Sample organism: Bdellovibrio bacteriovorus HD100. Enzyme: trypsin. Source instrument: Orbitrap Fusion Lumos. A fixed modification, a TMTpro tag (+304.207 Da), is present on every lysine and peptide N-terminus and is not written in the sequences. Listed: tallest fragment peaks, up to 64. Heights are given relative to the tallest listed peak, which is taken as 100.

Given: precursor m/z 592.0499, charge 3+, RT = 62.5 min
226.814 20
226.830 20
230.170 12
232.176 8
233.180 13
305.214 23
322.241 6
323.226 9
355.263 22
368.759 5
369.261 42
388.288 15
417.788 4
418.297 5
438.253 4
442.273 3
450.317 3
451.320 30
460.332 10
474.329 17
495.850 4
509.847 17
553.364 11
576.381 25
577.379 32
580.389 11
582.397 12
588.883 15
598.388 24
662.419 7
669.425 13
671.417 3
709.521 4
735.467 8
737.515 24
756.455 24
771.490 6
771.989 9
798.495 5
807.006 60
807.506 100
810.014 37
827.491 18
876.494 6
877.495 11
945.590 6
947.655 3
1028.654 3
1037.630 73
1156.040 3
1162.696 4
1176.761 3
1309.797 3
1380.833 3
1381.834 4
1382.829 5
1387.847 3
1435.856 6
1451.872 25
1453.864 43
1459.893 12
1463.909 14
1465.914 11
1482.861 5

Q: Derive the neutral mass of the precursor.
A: 1773.128 Da, where the mass equals 3 times (m/z − 1.00728).

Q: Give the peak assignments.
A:
451.32: y1 +K
598.39: y2 +F
669.43: y3 +A
756.46: y4 +S
827.49: y5 +A
1037.63: y7 +PL
737.52: b1 +K
369.26: b1^2
417.79: b2^2 +P
947.66: b3 +L
474.33: b3^2
509.85: b4^2 +A
553.36: b5^2 +S
1176.76: b6 +A
588.88: b6^2
662.42: b7^2 +F
709.52: a1
305.21: whole tag

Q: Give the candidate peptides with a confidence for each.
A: KPLASAFK
ID confidence: 0.99
Alternative assignments: none in contention